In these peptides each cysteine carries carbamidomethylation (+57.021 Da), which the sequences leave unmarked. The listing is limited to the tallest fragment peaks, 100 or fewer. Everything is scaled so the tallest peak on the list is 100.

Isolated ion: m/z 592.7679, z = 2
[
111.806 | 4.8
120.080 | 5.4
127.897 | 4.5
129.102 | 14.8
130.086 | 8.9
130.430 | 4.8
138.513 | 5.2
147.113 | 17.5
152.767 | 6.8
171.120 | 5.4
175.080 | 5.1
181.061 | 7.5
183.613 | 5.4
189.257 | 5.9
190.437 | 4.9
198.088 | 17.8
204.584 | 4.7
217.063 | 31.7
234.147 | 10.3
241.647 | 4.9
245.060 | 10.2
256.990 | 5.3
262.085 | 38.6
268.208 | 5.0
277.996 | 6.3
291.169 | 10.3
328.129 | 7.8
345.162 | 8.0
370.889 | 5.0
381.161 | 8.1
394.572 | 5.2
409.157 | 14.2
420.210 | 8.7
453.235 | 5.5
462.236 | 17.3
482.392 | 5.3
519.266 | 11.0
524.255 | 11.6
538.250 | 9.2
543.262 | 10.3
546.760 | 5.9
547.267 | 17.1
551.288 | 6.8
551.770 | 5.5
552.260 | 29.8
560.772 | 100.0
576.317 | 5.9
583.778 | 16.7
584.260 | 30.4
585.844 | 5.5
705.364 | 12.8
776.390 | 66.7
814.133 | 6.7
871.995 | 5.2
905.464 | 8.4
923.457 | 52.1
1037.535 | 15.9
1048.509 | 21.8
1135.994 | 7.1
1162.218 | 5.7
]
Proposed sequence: M[+15.9949]NFAEREGSK
Confidence in the match: 0.90
Could also be: none in contention
PTMs: oxidation on M1; Theoretical neutral mass: 1183.5292 Da; Error: -6.7 ppm; Bond coverage: 9 of 9; Source protein: Glutamyl aminopeptidase (ENPEP, Q07075); Protein positions: 1-10; Precursor neutral mass: 1183.521 Da
Interpreted peaks: y1 (147.113) | y2 (234.147) | y3 (291.169) | y4 (420.210) | y5 (576.317) | y6 (705.364) | y7 (776.390) | y8 (923.457) | y8^2 (462.236) | y9^2 (519.266) | b2 (262.085) | b3 (409.157) | y1-H2O (129.102) | y1-NH3 (130.086) | y8-H2O (905.464) | y8-H2O^2 (453.235) | b2-CH4SO (198.088) | b2-NH3 (245.060) | a3 (381.161) | prec-H2O^2 (583.778) | prec-NH3^2 (584.260) | immonium F (120.080)

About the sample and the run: organism=Homo sapiens. Digest: trypsin. Fragmentation = HCD.